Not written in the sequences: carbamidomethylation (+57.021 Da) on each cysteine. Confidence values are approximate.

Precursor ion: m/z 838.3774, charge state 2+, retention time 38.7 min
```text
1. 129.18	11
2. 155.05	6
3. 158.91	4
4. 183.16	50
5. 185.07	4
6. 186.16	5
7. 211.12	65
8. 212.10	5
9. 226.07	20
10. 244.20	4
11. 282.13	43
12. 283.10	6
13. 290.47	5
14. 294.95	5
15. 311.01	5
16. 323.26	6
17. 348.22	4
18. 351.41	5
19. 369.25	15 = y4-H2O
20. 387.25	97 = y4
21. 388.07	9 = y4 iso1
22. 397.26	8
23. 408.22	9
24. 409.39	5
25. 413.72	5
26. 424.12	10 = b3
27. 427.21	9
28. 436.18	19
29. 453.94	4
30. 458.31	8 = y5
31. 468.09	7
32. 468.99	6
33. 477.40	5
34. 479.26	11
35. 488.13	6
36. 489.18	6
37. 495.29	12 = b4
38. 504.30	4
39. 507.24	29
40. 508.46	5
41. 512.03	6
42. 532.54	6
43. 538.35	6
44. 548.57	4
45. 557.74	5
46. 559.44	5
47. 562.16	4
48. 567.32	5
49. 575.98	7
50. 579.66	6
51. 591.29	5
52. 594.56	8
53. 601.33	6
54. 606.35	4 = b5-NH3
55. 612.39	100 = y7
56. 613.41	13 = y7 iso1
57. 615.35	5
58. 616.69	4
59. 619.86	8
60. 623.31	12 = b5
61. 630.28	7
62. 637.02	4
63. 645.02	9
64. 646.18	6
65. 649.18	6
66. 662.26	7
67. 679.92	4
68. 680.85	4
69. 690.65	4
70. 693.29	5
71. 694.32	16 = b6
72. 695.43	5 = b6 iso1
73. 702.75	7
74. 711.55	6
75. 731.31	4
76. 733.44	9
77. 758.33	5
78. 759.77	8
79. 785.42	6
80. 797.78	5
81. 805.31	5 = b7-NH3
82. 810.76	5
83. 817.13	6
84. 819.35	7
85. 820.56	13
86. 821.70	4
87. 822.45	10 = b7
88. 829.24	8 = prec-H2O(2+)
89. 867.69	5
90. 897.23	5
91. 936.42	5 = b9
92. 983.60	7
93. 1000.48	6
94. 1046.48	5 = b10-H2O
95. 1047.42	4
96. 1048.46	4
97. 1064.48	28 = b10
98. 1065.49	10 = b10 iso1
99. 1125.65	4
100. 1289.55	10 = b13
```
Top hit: M(ox)M(ox)EAQAQGGQPGAPLAS
Confidence: 0.99
PTMs: oxidation on M1 and oxidation on M2; Molecular formula: C67H110N20O26S2; Theoretical neutral mass: 1674.7342 Da; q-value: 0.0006; Source protein: Protein-export protein SecB (secB, A0A1S1P824); Taxon: Methylorubrum extorquens; Precursor neutral mass: 1674.740 Da

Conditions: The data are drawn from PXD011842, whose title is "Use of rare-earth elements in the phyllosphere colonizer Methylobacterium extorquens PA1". Sample origin: Methylorubrum extorquens PA1. Sample conditions: strain: PA1; material: bacterial cells; setting: in planta (Arabidopsis thaliana phyllosphere). Enzymatic digestion was performed using trypsin. The fragmentation method was HCD, and the measurements were made on Orbitrap Fusion. Fragment m/z values are accurate only to about 0.5.